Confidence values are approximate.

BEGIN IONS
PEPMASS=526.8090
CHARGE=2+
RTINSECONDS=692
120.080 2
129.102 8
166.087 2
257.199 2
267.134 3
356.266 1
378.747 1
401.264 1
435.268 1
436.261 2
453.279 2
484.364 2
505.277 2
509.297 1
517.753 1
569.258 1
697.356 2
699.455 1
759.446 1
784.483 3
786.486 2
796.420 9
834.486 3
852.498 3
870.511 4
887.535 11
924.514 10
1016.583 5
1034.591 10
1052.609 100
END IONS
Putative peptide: KKVKSQSTF [almost certain, 99%]
Chemical formula: C47H81N13O14
Cleavages seen: 7 of 8
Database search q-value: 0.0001
Order taken from the database: S5-Q6
Fragment assignments: [(1052.609, "precursor"), (887.535, "b8"), (924.514, "y8"), (796.420, "y7"), (870.511, "b8-17"), (267.134, "y2"), (120.080, "imm(F)"), (697.356, "y6"), (786.486, "b7"), (257.199, "b2"), (484.364, "b4"), (166.087, "y1"), (435.268, "b8-18(2+)"), (699.455, "b6"), (356.266, "b3"), (569.258, "y5")]

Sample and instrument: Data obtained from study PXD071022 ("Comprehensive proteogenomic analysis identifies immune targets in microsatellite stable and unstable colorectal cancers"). The sample under study is from Homo sapiens. Protease treatment was omitted before the peptides were measured. Mass spectrometer: Orbitrap Ascend.